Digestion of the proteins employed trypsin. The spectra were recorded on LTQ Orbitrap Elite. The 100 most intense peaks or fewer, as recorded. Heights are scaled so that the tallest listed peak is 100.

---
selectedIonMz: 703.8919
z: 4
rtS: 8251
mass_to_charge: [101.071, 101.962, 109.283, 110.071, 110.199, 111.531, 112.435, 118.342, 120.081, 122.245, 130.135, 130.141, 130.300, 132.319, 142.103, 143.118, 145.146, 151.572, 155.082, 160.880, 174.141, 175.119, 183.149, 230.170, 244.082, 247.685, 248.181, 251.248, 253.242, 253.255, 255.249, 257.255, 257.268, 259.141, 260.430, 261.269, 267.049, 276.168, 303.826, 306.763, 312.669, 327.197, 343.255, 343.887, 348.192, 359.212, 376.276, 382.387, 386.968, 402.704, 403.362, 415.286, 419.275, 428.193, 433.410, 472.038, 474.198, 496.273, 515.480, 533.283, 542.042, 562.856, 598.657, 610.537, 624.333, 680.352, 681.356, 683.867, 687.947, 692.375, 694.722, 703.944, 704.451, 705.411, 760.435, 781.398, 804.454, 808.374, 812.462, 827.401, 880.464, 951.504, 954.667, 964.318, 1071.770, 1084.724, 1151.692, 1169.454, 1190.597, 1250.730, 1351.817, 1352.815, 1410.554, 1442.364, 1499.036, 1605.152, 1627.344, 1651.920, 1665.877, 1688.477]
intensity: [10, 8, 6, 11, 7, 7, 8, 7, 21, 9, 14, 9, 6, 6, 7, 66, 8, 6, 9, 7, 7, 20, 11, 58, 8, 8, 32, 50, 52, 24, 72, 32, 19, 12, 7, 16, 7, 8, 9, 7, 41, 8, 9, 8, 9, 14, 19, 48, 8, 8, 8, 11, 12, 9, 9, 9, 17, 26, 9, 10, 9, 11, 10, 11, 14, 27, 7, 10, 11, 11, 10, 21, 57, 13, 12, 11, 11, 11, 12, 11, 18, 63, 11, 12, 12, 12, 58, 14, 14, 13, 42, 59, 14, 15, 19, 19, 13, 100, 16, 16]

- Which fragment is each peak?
  175.12 is y1 +R, 276.17 is y2 +T, 533.28 is y4 +AW, 680.35 is y5 +F, 880.46 is y7 +SI, 951.50 is y8 +A, 359.21 is b1 +(+229.16)-E, 496.27 is b2 +H, 624.33 is b3 +Q, 312.67 is b3^2+, 1151.69 is b6 +IGK(+229.16), 1651.92 is b11, 259.14 is y2-NH3, 760.44 is b10-H2O^2+, 348.19 is internal-SIF, 101.07 is imm Q, 110.07 is imm H, 120.08 is imm F, 230.17 is tag ion, 130.14 is reporter ion, 130.14 is reporter ion, 681.36 is y5 isotope

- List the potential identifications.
  1. (+229.16)-EHQIGK(+229.16)PTSTNPIASIFAWTR (confident, 99%)